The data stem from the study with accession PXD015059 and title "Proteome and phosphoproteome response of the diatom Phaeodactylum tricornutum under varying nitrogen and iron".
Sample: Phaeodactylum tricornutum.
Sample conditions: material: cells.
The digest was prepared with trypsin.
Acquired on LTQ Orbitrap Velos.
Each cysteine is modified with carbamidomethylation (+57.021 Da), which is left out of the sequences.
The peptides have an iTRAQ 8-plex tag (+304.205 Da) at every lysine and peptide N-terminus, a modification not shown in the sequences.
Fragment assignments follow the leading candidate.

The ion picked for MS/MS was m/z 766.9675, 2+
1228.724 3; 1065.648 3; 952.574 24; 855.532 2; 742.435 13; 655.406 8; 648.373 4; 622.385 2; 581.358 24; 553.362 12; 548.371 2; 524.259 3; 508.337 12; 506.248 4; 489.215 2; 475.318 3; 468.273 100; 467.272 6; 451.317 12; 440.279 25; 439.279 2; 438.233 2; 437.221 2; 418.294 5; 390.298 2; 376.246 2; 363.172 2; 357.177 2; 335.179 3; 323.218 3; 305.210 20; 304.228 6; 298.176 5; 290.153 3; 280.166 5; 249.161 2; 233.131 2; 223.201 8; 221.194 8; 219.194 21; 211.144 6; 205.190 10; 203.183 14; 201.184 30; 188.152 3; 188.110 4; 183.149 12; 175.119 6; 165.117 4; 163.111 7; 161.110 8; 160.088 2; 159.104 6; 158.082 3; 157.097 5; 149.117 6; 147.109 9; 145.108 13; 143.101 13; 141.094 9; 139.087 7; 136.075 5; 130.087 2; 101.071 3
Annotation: 451.317 (y1 +K); 508.337 (y2 +G); 655.406 (y3 +F); 742.435 (y4 +S); 952.574 (y6 +PI); 1065.648 (y7 +I); 468.273 (b1 +Y); 581.358 (b2 +I); 440.279 (a1); 553.362 (a2); 183.149 (int. IP-28); 211.144 (int. IP); 280.166 (int. PIS-18); 298.176 (int. PIS); 136.075 (imm Y); 305.210 (intact tag)
Top candidate: YIPISFGK
Confidence in the match: almost certain
Molecular formula: C60[13C]14H117N15[15N]2O17; Precursor error: -1.3 ppm; Matched intensity: 51%; Bonds covered: 6 of 7; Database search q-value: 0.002; Protein match: Protein RER1 (PTTT1_LOCUS51864, A0A8J9SIA0); Position in protein: 157-164; Order taken from the database: P3-I4